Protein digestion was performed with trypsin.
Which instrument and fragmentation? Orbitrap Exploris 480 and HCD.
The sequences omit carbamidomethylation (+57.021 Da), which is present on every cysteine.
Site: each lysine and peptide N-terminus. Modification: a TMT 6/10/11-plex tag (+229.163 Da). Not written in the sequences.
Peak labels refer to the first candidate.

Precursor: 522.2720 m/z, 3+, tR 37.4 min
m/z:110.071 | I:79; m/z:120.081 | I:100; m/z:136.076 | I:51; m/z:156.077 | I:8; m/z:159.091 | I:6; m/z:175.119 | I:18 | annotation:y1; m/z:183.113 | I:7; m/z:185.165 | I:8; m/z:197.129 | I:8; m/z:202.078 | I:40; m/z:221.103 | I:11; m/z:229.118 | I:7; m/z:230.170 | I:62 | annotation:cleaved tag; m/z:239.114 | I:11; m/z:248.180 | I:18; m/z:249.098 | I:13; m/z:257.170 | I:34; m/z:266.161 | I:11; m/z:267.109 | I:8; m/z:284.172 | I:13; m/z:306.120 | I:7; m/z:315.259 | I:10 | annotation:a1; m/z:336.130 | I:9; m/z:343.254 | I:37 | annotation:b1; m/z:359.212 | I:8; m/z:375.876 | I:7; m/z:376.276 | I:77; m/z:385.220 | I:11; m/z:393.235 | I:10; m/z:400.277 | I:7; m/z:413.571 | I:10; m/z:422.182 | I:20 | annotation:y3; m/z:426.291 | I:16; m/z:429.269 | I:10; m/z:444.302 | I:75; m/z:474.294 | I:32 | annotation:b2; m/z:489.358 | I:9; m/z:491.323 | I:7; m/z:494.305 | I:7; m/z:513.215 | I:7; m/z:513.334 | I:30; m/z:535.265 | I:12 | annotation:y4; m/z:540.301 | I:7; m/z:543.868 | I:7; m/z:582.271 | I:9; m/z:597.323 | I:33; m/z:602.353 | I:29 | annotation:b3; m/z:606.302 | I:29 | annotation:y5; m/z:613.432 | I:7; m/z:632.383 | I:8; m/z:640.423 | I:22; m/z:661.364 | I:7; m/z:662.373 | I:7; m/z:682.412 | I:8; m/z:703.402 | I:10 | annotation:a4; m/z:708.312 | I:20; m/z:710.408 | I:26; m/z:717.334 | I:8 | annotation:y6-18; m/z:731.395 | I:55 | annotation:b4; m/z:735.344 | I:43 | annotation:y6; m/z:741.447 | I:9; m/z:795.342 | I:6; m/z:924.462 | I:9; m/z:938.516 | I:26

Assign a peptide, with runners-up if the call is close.
IMQEVEALCSR
Conf.: 0.99

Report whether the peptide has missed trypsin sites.
Zero.